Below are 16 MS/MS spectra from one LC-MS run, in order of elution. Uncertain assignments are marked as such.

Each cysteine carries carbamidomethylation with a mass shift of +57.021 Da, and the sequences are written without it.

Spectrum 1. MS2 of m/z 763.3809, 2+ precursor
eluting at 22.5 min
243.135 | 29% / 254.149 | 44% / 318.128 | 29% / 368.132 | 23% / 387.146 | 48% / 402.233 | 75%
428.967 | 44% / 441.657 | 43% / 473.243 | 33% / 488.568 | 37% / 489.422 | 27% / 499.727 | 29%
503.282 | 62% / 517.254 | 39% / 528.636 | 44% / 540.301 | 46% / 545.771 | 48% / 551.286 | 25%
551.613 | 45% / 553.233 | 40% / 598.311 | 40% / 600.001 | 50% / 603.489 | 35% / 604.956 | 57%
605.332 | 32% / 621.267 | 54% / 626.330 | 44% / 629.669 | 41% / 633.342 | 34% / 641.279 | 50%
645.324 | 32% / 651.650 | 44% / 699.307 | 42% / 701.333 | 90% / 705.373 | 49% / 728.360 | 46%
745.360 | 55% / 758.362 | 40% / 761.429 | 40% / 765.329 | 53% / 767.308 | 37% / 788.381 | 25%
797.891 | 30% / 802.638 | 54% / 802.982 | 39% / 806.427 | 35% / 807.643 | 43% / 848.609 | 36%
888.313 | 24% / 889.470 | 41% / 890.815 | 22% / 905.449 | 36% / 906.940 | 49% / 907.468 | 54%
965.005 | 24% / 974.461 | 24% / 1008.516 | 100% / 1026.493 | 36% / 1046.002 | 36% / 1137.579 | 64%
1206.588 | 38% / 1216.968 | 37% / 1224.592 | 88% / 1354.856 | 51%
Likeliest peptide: TSLSETTTTTTPTGK
Confidence: confident
Peak identities:
* 402.233 = y4
* 503.282 = y5
* 705.373 = y7
* 806.427 = y8
* 907.468 = y9
* 1008.516 = y10
* 1224.592 = y12
* 889.470 = y9-H2O
* 1206.588 = y12-H2O
* 318.128 = internal SET

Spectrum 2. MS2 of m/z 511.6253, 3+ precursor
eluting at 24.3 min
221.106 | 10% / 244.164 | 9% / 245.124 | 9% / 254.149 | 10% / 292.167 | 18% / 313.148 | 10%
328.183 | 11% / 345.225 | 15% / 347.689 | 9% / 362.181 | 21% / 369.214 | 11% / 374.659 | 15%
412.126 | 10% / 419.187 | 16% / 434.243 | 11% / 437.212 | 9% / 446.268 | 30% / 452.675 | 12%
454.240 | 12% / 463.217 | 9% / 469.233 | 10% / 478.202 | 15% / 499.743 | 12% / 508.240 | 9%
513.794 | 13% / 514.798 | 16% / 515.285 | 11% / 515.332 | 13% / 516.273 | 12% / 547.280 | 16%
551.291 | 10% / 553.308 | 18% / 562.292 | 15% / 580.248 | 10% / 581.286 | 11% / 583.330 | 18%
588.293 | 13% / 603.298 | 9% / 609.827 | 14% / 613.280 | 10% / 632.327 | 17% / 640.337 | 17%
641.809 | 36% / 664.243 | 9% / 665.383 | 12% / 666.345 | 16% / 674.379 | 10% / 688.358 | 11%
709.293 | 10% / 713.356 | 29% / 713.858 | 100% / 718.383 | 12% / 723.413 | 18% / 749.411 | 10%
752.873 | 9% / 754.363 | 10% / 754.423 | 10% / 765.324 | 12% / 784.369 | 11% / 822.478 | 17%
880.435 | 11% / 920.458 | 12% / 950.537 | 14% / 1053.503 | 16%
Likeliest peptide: RPAEVLGQVHVATR
Confidence: possible
Could also be: RPAEVIGQVHVATR (possible)
Peak identities (first sequence):
* 446.268 = y4
* 583.330 = y5
* 292.167 = y5^2+
* 434.243 = y8^2+
* 454.240 = b4
* 553.308 = b5
* 723.413 = b7
* 950.537 = b9
* 437.212 = b4-NH3

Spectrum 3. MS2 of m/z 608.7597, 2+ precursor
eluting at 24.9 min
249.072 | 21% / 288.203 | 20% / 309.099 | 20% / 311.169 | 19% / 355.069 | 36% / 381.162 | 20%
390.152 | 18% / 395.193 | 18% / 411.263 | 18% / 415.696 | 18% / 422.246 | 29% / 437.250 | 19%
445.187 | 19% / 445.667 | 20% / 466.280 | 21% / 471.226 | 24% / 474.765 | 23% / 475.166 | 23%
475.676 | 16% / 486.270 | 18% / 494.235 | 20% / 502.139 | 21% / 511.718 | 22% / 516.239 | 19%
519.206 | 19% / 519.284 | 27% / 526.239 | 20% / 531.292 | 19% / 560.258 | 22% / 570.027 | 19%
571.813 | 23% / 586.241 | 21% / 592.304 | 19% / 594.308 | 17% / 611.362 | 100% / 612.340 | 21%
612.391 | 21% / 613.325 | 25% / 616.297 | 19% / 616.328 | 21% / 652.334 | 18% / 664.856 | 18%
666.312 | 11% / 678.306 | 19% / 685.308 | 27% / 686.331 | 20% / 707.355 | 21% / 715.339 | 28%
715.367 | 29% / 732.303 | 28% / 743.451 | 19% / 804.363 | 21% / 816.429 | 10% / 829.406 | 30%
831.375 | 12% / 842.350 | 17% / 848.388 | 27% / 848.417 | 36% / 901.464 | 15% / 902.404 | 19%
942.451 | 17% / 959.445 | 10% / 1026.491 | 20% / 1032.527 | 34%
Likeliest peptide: SYADNM[Oxidation]SDIGK
Confidence: possible
Peak identities:
* 519.284 = y5
* 666.312 = y6

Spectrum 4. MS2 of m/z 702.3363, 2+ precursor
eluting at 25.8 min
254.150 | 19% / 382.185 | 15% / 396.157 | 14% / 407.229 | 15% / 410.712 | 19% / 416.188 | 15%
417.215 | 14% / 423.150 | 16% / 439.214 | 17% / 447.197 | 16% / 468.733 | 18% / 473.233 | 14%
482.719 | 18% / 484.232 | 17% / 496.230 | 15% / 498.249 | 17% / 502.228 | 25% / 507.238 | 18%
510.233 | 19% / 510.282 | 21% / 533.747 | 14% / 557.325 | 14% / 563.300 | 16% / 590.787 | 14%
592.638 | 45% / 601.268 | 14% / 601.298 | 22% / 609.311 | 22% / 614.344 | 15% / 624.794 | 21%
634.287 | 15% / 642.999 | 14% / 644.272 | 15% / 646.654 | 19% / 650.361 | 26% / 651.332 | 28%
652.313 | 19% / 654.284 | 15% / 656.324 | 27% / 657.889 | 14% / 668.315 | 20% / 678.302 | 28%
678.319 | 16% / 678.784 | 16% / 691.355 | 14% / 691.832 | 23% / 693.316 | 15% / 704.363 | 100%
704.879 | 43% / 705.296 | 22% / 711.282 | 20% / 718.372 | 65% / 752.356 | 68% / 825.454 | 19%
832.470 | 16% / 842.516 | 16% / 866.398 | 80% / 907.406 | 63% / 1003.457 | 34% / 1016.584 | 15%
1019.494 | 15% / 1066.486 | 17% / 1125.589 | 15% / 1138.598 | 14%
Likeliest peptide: VGPFHNPSETYR
Confidence: probable
Peak identities:
* 752.356 = y6
* 866.398 = y7
* 1003.457 = y8
* 502.228 = y8^2+
* 254.150 = b3
* 652.313 = b6
* 1066.486 = b10
* 533.747 = b10^2+
* 693.316 = prec-H2O^2+

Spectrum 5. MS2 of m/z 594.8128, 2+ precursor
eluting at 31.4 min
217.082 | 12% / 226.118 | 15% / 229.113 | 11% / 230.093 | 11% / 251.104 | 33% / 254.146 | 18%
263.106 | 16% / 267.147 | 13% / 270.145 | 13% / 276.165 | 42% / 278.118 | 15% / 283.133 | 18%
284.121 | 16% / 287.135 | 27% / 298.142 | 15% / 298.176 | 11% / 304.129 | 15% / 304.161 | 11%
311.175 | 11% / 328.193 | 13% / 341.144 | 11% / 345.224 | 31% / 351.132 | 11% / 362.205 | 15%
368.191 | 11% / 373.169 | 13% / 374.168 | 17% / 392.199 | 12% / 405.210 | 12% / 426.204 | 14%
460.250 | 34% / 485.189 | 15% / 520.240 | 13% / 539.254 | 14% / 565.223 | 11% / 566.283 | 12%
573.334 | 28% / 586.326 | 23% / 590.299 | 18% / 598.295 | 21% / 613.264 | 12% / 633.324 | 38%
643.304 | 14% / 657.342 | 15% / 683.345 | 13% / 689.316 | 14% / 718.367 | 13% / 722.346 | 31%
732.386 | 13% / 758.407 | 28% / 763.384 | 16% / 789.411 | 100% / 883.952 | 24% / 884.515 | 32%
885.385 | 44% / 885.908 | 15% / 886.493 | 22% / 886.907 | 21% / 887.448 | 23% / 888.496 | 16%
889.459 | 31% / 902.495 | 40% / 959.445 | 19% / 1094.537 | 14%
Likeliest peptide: TGQIGVLEDTR
Confidence: confident
Peak identities:
* 276.165 = y2
* 520.240 = y4
* 633.324 = y5
* 732.386 = y6
* 789.411 = y7
* 902.495 = y8
* 287.135 = b3
* 374.168 = y3-NH3

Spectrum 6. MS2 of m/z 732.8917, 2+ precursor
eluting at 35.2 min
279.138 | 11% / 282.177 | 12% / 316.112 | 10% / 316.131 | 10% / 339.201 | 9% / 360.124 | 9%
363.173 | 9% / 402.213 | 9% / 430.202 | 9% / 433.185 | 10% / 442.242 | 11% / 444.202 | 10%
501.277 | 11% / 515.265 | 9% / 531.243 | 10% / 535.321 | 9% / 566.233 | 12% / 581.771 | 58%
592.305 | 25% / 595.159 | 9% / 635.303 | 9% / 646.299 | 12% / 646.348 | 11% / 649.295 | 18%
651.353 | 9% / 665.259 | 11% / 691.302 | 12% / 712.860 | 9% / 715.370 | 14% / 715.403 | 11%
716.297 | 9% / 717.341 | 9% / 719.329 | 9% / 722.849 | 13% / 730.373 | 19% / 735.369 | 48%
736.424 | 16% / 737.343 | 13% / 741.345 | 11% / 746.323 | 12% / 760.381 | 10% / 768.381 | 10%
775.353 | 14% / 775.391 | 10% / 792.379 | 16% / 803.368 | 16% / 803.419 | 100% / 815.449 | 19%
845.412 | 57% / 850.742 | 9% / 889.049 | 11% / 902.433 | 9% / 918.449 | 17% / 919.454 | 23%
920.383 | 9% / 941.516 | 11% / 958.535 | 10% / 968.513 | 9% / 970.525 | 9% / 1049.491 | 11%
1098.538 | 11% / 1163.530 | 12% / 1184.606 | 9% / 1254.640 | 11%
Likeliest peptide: LPAPLQPVESSGNR
Confidence: probable
Peak identities:
* 649.295 = y6
* 845.412 = y8
* 592.305 = y11^2+
* 1254.640 = y12
* 282.177 = b3

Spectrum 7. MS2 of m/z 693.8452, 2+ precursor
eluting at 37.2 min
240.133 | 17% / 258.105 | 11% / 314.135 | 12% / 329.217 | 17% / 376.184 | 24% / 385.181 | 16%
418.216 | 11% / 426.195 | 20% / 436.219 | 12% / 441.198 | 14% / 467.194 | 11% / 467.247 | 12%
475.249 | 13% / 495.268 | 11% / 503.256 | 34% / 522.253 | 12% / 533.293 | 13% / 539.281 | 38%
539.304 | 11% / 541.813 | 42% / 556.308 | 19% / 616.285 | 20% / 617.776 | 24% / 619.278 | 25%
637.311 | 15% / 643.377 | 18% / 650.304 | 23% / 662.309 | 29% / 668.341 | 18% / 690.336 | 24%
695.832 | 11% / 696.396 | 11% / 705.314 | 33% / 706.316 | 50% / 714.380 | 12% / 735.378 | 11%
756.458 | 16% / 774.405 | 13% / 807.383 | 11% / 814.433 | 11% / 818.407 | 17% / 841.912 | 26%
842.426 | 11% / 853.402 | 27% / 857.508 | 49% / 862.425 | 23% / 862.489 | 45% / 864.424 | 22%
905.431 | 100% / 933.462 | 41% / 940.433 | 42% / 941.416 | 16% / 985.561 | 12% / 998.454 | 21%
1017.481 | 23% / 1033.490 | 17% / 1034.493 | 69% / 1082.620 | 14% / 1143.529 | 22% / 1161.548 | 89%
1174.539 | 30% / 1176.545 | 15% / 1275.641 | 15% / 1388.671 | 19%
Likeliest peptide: LVSFSYSQVNDK
Confidence: probable
Peak identities:
* 376.184 = y3
* 475.249 = y4
* 690.336 = y6
* 853.402 = y7
* 940.433 = y8
* 1174.539 = y10
* 637.311 = y11^2+

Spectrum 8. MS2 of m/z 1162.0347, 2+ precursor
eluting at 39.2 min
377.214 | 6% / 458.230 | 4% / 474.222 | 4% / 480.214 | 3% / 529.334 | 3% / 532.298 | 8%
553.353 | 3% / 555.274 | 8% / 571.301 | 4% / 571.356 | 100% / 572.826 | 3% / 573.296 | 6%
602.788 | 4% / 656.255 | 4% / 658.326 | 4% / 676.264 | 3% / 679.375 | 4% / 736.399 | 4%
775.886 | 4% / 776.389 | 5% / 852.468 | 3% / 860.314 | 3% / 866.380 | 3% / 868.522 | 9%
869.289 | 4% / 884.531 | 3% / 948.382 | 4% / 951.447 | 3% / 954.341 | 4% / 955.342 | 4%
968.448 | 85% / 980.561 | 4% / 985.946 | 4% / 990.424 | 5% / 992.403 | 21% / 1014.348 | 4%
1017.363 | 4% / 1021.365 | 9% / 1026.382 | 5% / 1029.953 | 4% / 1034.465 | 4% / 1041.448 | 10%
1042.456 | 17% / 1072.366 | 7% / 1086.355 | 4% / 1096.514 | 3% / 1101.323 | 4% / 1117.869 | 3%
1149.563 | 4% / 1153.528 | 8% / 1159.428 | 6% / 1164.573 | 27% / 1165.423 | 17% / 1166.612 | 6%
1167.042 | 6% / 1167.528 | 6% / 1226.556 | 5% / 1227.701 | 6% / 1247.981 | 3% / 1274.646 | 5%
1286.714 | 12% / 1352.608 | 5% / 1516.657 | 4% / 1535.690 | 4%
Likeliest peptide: TGSVEVSQSFDNTYSSTGVTTR
Confidence: possible
Peak identities:
* 377.214 = y3
* 1535.690 = y14
* 474.222 = b5
* 573.296 = b6
* 1352.608 = b13
* 555.274 = b6-H2O
* 1153.528 = prec-NH3^2+

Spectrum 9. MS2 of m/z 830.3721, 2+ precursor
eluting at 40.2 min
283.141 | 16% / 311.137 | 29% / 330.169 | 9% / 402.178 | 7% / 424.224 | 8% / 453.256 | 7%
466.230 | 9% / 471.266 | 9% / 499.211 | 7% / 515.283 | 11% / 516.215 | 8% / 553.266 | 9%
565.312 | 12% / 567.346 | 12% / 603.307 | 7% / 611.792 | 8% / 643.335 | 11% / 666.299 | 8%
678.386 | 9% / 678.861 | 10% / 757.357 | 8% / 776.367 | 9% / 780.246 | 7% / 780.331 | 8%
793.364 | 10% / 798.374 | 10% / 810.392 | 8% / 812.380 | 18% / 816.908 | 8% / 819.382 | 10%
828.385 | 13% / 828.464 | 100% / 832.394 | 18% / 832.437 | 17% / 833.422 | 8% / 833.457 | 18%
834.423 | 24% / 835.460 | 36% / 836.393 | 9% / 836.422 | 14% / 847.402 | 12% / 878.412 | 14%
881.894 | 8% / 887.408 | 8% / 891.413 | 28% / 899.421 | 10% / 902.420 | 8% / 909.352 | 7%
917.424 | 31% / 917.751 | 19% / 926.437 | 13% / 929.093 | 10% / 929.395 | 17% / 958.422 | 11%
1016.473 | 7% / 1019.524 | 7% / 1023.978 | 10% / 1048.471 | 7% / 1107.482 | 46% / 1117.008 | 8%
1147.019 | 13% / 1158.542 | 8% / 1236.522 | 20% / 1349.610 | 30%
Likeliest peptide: YFLESEDNADLESK
Confidence: probable
Peak identities:
* 891.413 = y8
* 1107.482 = y10
* 1236.522 = y11
* 1349.610 = y12
* 311.137 = b2
* 424.224 = b3
* 553.266 = b4
* 666.299 = y12-H2O^2+
* 283.141 = a2

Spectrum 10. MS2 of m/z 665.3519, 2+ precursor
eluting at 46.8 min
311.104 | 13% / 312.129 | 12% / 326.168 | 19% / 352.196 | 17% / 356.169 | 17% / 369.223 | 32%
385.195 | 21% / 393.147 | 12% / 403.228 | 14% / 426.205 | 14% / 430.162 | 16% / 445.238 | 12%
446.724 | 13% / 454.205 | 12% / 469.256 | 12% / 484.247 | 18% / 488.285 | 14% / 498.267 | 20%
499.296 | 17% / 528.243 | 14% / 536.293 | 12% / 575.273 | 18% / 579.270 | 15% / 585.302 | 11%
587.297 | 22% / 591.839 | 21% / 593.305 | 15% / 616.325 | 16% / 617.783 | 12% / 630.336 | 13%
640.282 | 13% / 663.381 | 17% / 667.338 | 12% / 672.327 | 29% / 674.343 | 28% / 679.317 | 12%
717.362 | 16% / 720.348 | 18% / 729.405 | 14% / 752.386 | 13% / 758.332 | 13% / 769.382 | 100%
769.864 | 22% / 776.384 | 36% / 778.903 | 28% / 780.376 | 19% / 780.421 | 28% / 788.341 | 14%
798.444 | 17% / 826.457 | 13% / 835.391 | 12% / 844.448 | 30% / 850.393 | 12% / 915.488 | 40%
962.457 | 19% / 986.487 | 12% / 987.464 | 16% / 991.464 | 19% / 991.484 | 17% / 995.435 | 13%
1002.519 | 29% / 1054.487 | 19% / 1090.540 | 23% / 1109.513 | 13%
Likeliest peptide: LDVSAGLADAELR
Confidence: probable
Peak identities:
* 488.285 = y4
* 674.343 = y6
* 844.448 = y8
* 915.488 = y9
* 1002.519 = y10
* 585.302 = y5-H2O

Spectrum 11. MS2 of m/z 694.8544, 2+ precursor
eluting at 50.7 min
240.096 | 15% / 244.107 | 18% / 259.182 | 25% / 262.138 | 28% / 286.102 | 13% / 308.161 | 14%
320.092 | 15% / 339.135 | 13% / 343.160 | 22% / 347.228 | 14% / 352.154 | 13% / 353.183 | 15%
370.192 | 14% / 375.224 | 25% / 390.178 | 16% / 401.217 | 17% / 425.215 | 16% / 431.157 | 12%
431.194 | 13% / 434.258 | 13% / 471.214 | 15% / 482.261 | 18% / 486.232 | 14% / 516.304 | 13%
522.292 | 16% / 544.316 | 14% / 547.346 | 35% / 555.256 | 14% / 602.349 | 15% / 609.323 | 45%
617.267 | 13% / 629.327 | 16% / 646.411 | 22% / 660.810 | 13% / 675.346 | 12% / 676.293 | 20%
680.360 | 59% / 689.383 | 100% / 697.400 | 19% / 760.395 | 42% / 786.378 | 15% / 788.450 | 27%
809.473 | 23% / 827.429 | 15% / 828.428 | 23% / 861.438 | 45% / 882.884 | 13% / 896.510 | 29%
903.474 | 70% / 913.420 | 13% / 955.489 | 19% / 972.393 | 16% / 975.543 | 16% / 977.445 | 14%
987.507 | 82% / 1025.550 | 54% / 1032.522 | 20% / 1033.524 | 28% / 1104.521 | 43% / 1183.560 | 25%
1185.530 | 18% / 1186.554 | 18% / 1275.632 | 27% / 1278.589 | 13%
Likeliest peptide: LGWEDVGGVTDIK
Confidence: confident
Peak identities:
* 375.224 = y3
* 689.383 = y7
* 788.450 = y8
* 903.474 = y9
* 1032.522 = y10
* 1275.632 = y12
* 486.232 = b4

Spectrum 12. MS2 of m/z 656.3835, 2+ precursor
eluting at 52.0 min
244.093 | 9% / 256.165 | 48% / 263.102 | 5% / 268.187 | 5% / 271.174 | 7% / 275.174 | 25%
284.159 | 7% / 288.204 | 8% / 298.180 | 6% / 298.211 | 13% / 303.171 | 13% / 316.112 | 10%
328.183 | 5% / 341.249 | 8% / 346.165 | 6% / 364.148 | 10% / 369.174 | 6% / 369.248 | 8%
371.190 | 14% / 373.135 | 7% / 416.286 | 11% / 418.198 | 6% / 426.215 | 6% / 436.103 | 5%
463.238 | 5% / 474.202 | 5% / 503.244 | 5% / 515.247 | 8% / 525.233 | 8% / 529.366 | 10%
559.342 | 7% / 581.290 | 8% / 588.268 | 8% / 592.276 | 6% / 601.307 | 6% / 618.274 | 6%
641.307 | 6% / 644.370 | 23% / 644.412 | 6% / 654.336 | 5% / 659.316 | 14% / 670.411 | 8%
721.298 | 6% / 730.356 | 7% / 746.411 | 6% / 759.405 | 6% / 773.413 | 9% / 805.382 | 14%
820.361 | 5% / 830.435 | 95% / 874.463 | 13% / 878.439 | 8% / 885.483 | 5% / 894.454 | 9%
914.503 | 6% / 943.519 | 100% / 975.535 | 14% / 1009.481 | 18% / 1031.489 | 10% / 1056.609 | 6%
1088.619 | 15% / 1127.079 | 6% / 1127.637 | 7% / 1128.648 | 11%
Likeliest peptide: ALAILGENEILR
Confidence: confident
Peak identities:
* 288.204 = y2
* 644.370 = y5
* 773.413 = y6
* 830.435 = y7
* 943.519 = y8
* 1056.609 = y9
* 1127.637 = y10
* 256.165 = b3
* 369.248 = b4
* 271.174 = y2-NH3
* 894.454 = b9-NH3
* 244.093 = internal EN
* 298.211 = internal LAI
* 373.135 = internal ENE

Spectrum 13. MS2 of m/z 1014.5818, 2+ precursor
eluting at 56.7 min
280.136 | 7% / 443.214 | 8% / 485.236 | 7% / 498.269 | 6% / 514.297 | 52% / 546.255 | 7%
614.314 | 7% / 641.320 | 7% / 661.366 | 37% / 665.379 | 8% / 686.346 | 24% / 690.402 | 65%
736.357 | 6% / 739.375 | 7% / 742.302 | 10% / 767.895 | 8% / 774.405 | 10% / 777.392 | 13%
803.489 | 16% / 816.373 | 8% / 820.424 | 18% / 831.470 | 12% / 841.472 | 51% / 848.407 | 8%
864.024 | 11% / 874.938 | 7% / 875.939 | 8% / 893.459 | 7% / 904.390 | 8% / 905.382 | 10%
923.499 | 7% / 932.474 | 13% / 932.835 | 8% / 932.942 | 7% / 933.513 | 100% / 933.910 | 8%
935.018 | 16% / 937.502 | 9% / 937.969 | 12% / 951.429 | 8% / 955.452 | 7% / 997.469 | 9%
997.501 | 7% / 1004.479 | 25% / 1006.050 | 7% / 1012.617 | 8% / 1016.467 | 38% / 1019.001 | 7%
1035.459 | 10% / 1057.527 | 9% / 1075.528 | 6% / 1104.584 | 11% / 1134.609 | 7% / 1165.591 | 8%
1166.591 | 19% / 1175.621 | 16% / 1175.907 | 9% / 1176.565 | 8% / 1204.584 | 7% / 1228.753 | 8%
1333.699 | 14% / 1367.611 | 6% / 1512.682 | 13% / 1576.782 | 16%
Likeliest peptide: NTSPLTSVQALILPPAHLR
Confidence: possible
Peak identities:
* 690.402 = y6
* 803.489 = y7
* 1228.753 = y11
* 614.314 = b6
* 1012.617 = y9-NH3
Probably mixed in: YNTAGGEGTALCGIFPEIR, 2+, precursor 1013.49. Ions: y4 514.297, y5 661.366, y7 831.470, y9 1104.584, y10 1175.621, y12 1333.699, b15 1512.682, y15 1576.782

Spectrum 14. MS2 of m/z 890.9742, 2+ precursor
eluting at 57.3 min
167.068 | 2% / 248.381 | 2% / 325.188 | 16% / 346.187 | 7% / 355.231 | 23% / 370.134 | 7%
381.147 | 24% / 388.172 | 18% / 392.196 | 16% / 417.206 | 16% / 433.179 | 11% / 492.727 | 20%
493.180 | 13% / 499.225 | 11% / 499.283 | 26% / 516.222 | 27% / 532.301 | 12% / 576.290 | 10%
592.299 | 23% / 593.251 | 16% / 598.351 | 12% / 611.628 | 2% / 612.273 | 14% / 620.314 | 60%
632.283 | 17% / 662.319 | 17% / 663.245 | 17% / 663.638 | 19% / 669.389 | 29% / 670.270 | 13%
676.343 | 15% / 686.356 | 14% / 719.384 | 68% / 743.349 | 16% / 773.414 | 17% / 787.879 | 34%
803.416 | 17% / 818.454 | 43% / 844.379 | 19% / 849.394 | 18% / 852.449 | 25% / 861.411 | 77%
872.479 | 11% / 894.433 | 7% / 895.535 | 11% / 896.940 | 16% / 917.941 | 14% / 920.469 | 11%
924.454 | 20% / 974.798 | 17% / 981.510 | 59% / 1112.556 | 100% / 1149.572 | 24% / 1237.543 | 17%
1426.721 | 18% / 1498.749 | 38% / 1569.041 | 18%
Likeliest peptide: AVIASNIMYVVGQYPR
Confidence: probable
Peak identities:
* 620.314 = y5
* 719.384 = y6
* 818.454 = y7
* 981.510 = y8
* 1112.556 = y9
* 1426.721 = y12
* 355.231 = b4
* 669.389 = b7

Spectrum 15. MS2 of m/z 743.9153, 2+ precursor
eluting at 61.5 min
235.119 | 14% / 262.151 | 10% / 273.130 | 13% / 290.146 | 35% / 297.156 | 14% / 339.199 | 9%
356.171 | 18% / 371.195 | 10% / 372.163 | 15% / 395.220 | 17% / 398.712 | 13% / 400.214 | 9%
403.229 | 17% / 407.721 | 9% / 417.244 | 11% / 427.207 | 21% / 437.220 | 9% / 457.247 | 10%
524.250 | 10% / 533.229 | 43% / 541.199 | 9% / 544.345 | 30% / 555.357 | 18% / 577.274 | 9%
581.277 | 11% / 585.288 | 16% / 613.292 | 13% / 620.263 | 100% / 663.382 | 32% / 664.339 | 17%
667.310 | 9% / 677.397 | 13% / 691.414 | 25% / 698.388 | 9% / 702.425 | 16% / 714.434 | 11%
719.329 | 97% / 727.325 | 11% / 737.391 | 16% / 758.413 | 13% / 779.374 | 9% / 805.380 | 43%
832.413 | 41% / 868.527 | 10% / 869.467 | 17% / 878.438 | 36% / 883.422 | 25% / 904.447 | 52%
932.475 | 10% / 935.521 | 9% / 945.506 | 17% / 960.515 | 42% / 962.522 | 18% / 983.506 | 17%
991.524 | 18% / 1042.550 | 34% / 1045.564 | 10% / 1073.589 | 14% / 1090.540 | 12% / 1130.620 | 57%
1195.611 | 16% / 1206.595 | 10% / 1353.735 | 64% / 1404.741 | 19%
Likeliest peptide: AATLGIEEFPLLGR
Confidence: probable
Peak identities:
* 555.357 = y5
* 702.425 = y6
* 960.515 = y8
* 1073.589 = y9
* 1130.620 = y10
* 932.475 = b9
* 407.721 = y7-NH3^2+
* 339.199 = b4-H2O

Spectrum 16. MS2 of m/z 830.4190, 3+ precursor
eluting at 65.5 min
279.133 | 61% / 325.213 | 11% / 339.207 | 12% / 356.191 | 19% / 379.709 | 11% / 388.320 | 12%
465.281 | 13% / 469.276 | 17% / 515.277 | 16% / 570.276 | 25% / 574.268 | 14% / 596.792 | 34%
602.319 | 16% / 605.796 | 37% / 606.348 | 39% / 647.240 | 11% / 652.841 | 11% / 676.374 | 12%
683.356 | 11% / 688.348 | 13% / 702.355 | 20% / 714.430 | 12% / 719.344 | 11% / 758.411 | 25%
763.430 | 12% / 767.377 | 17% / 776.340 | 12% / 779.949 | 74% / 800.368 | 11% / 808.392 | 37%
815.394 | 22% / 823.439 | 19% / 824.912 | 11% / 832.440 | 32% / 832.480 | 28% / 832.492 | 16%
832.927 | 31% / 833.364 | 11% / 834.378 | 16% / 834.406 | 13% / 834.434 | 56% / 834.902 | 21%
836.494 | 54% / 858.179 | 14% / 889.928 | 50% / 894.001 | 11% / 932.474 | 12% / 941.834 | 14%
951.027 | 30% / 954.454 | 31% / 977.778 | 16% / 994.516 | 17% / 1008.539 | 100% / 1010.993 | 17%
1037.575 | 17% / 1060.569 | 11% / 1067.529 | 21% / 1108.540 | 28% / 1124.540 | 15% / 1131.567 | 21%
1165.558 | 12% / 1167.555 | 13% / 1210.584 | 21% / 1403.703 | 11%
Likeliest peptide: LNQILEYPDPVGHVFSEAFWK
Confidence: probable
Peak identities:
* 767.377 = y6
* 1403.703 = y12
* 702.355 = y12^2+
* 808.392 = y14^2+
* 889.928 = y15^2+
* 954.454 = y16^2+
* 1010.993 = y17^2+
* 1067.529 = y18^2+
* 1131.567 = y19^2+
* 356.191 = b3
* 469.276 = b4

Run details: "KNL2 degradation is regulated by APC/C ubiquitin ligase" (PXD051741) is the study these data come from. This sample is of Arabidopsis thaliana origin. Digestion: trypsin. Measurements were performed with maXis as the instrument.